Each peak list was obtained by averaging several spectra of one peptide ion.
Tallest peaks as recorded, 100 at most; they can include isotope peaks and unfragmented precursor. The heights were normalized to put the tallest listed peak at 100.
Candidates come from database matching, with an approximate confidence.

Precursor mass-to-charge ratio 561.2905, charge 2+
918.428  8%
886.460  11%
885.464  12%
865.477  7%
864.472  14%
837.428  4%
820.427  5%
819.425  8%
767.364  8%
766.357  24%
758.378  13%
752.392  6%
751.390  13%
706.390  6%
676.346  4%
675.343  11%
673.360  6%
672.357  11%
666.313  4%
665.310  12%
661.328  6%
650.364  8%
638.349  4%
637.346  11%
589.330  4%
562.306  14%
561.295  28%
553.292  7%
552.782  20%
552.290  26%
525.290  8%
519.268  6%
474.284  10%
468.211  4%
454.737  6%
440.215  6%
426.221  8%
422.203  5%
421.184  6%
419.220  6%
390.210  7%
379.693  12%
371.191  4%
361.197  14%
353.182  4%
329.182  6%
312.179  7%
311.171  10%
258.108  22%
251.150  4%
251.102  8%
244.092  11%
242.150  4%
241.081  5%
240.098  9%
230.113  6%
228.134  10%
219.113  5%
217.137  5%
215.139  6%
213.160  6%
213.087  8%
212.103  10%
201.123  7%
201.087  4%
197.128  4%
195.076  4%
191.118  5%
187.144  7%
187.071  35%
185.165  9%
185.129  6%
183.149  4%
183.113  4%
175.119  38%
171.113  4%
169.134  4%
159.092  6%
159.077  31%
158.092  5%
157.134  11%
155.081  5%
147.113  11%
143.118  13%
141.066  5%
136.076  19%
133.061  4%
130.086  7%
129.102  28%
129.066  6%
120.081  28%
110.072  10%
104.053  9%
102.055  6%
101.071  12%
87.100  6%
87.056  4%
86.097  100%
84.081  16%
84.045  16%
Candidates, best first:
#1 QELNYLWR	0.99
Modifications: none
Bond coverage: 6 of 7
Protein match: Transcription elongation factor GreB (greB, P30128)
Protein's organism: Escherichia coli
Residues the ladder does not order: Q1-E2
Assigned peaks:
mz,ion
84.045,imm E-H2O
86.097,imm L/I
87.056,imm N
87.100,imm L/I+i
101.071,a1
102.055,imm E
136.076,imm Y
158.092,y1-NH3
159.092,imm W
175.119,y1
230.113,a2
240.098,b2-H2O
241.081,b2-NH3
258.108,b2
353.182,b3-H2O
361.197,y2
371.191,b3
468.211,b4-NH3
474.284,y3
552.290,precursor-H2O^2
552.782,precursor-NH3^2
553.292,precursor-NH3^2+i
561.295,precursor^2
637.346,y4
638.349,y4+i
751.390,y5
752.392,y5+i
864.472,y6
865.477,y6+i

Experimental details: This one is from Escherichia coli. Fragmentation type: HCD.